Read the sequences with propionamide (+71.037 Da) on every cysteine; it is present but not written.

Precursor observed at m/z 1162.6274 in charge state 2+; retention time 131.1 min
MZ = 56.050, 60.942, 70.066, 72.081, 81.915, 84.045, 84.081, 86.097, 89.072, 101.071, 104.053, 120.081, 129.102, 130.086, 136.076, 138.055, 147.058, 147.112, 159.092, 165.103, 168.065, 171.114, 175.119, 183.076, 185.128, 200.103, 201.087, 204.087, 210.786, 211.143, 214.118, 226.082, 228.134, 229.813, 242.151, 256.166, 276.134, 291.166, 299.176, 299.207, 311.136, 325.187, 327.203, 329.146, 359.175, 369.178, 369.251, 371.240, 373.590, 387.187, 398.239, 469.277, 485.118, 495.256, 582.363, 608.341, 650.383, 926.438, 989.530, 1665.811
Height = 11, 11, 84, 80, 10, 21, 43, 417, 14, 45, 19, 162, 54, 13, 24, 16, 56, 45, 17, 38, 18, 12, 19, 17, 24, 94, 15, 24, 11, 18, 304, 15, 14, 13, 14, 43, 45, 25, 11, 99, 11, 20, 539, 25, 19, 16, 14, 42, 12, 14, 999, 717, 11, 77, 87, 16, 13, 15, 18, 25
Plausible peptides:
#1 (+43.01)-GLIAAICAGPTALLAHEIGFGSK: 40%
#2 none of these: 60%
Observed mass: 2323.240 Da
Explained peaks: 70.066: imm(P), 84.045: imm(E-H2O), 84.081: imm(K-NH3), 86.097: imm(L/I), 120.081: imm(F), 129.102: y1-H2O, 130.086: y1-NH3, 147.112: y1, 171.114: IG internal, 185.128: IA internal, 214.118: b2, 256.166: IAA internal, 291.166: y3, 299.207: a3, 327.203: b3, 359.175: AIC internal, 369.251: LIAA internal, 398.239: b4, 469.277: b5, 495.256: y5, 582.363: b6, 608.341: y6

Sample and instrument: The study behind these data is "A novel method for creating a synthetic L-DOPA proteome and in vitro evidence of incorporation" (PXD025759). Organism(s): Homo sapiens. Conditions of this sample: strain: SH-SY5Y; material: cell lysate tryptic digest (pooled, untreated cells); treatment: none (unconverted control digest); dose: none. Digestion was done with trypsin. Instrument used: Q Exactive.